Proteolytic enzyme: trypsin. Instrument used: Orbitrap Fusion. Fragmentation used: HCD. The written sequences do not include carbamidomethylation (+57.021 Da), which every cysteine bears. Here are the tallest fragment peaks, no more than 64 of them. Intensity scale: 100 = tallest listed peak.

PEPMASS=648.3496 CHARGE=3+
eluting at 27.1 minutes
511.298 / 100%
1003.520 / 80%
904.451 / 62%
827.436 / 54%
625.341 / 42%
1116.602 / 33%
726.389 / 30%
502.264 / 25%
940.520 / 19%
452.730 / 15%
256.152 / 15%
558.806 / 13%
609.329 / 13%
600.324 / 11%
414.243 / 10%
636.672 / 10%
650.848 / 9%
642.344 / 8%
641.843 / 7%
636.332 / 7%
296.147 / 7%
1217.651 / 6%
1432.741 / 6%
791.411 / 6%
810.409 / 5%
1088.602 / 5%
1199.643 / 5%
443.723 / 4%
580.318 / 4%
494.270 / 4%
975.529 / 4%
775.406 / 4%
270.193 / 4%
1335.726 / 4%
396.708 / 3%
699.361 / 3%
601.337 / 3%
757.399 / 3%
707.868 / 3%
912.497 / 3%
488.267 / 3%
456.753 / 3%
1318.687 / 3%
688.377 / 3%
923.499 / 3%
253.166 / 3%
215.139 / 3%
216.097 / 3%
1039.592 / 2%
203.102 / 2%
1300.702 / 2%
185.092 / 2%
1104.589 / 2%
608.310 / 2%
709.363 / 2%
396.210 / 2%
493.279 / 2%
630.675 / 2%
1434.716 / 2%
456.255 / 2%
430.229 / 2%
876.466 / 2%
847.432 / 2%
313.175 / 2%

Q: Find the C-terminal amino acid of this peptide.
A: Arginine (R).

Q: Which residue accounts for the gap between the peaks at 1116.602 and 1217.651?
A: The step is 101.049; threonine (T) has residue mass 101.048 and matches it.

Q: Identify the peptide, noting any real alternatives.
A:
- LRPFSSSEVITTNPPAAR (confidence 0.99)

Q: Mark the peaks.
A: 185.092 -> internal TT-H2O, 203.102 -> internal TT, 215.139 -> internal IT, 216.097 -> internal TN, 253.166 -> b2-NH3, 256.152 -> y5(2+), 270.193 -> b2, 313.175 -> y6(2+), 414.243 -> y4, 430.229 -> internal ITTN, 443.723 -> b8-H2O(2+), 452.730 -> b8(2+), 494.270 -> y5-NH3, 502.264 -> b9(2+), 511.298 -> y5, 558.806 -> b10(2+), 600.324 -> b11-H2O(2+), 608.310 -> y6-NH3, 609.329 -> b11(2+), 625.341 -> y6, 642.344 -> precursor-H2O(3+), 650.848 -> b12-H2O(2+), 688.377 -> b6, 707.868 -> b13-H2O(2+), 709.363 -> y7-NH3, 726.389 -> y7, 757.399 -> b7-H2O, 775.406 -> b7, 810.409 -> y8-NH3, 827.436 -> y8, 904.451 -> b8, 923.499 -> y9-NH3, 940.520 -> y9, 975.529 -> a9, 1003.520 -> b9, 1039.592 -> y10, 1088.602 -> a10, 1116.602 -> b10, 1199.643 -> b11-H2O, 1217.651 -> b11, 1318.687 -> b12, 1432.741 -> b13

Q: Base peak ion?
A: m/z 511.298 is due to y5, that is, the last 5 residues (PPAAR), charge 1+.

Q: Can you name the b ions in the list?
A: b2, b6, b7, b8, b9, b10, b11, b12 and b13.